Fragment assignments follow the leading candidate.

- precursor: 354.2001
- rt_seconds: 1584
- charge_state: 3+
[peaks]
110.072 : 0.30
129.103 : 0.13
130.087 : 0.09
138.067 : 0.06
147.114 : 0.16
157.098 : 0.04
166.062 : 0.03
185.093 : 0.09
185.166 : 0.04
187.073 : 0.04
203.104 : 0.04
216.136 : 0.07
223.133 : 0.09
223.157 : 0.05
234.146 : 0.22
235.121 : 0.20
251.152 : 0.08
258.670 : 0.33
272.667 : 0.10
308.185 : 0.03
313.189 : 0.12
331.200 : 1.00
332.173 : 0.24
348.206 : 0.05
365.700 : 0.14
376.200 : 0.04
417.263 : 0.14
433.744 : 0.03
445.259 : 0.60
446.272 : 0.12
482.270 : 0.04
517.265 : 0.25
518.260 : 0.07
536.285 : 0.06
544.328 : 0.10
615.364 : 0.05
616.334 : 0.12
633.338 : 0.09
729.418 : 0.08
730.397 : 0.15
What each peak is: y1 +K = 147.114, y2 +S = 234.146, y3 +P = 331.200, y5 +AD = 517.265, y6 +V = 616.334, y7 +L = 729.418, y8++ +H = 433.744, y9++ +P = 482.270, b3 +PPH = 332.173, b4 +L = 445.259, b4++ = 223.133, b5 +V = 544.328, b5++ = 272.667, b6 +A = 615.364, b6++ = 308.185, b7 +D = 730.397, b7++ = 365.700, y1-H2O = 129.103, y1-NH3 = 130.087, y2-H2O = 216.136, y3-H2O = 313.189, y3-H2O++ = 157.098, a4 = 417.263, internal PS = 185.093, internal AD = 187.073, internal HL-CO = 223.157, internal PH = 235.121, internal HL = 251.152, internal PHL = 348.206, internal PHLVAD = 633.338, H immonium = 110.072
Possible sequences:
#1 PPHLVADPSK, probability 0.99
PTMs: none
Elemental formula: C48H77N13O14
Precursor error: +6.8 ppm
Matched intensity: 86%
Source protein: Gastrin (GAST, P01350)
Residues: 65-74
Stretches of unproven order: none

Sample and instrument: The sample was sourced from Homo sapiens. The data were collected using HCD fragmentation.